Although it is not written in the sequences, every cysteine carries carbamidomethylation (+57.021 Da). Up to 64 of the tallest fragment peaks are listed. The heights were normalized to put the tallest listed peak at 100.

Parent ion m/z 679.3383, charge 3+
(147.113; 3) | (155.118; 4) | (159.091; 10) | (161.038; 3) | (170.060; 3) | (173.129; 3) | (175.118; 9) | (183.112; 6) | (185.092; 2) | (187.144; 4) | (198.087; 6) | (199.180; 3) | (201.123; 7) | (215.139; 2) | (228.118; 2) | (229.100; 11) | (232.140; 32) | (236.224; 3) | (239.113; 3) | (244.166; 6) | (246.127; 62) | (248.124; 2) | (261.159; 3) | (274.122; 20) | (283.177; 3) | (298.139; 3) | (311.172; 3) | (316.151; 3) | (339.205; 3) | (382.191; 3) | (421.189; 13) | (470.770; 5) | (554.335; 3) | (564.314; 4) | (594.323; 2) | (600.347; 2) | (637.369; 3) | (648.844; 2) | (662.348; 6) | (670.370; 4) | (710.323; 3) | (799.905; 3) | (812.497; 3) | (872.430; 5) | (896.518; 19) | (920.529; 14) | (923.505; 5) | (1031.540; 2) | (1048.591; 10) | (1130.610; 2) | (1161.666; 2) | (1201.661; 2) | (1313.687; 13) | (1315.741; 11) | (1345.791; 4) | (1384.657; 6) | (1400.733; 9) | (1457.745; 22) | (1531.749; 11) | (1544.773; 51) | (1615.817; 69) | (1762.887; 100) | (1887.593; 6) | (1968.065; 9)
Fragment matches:
m/z 175.12: y1+
m/z 232.14: y2+
m/z 470.77: y8++
m/z 1313.69: y11+
m/z 1400.73: y12+
m/z 1457.75: y13+
m/z 1544.77: y14+
m/z 1615.82: y15+
m/z 1762.89: y16+
m/z 274.12: b2+
m/z 421.19: b3+
m/z 923.51: y8-NH3+
m/z 648.84: y11-NH3++
m/z 799.91: y15-NH3++
m/z 246.13: a2+
m/z 185.09: int SP
m/z 261.16: int LF
Sequence: CLFASGSPFEPVRLQDGR - confident
Modifications: only the fixed ones; Molecular formula: C89H138N26O27S; Intensity explained: 64%; Source protein: Malic enzyme (Me2, A0A0G2K502); Taxon: Rattus norvegicus; Stretches of unproven order: C1-L2, P8-E10, P11-D16

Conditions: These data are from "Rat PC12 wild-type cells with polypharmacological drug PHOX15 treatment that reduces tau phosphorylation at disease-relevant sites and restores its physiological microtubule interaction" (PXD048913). organism=Rattus norvegicus. The protein sample was treated with trypsin for digestion. What were the spectra measured on? Q Exactive.